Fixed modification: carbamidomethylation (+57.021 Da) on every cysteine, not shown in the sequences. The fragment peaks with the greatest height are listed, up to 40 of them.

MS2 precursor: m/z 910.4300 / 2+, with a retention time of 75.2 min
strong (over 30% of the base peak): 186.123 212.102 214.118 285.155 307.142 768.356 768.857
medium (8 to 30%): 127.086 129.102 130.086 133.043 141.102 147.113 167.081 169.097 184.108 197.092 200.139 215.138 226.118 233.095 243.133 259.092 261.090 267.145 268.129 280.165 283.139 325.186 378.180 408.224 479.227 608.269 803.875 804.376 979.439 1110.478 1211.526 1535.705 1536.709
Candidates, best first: {"NVAPNITMEEIETACK": "confident"}
PTMs: only the fixed ones; Theoretical neutral mass: 1818.8492 Da; Precursor error: -2.1 ppm; Share of listed intensity explained: 91%; Protein: Serrate RNA effector molecule homolog (Bm3078, A0A4E9F7N9); Precursor neutral mass: 1818.845 Da; Order not fixed by the main ion series: N1-V2, P4-I6, E9-I11
Fragment matches: [(129.102, "y1-H2O"), (130.086, "y1-NH3"), (133.043, "immonium C(cam)"), (141.102, "internal-AP-CO"), (147.113, "y1"), (169.097, "internal-AP"), (184.108, "internal-PN-CO"), (186.123, "a2"), (197.092, "b2-NH3"), (212.102, "internal-PN"), (214.118, "b2"), (215.138, "internal-IT"), (233.095, "internal-TM"), (243.133, "internal-EI"), (259.092, "internal-EE"), (261.090, "internal-ME"), (267.145, "b3-H2O"), (268.129, "b3-NH3"), (283.139, "internal-APN"), (285.155, "b3"), (307.142, "y2"), (325.186, "internal-PNI"), (378.180, "y3"), (479.227, "y4"), (608.269, "y5"), (768.356, "y13++"), (768.857, "y13++ 13C"), (803.875, "y14++"), (804.376, "y14++ 13C"), (979.439, "y8"), (1110.478, "y9"), (1211.526, "y10"), (1535.705, "y13"), (1536.709, "y13 13C")]

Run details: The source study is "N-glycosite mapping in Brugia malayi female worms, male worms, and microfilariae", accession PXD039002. Taxon: Brugia malayi. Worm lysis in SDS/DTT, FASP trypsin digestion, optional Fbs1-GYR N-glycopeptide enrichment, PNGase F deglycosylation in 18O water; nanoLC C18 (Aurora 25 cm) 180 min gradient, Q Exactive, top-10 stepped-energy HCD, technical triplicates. Recorded for this sample: material: microfilariae; time: microfilariae; treatment: PNGase F deglycosylation in 18O water; extract: total tryptic peptides (no enrichment). The sample was digested using trypsin. How were the spectra acquired? On Q Exactive, using HCD.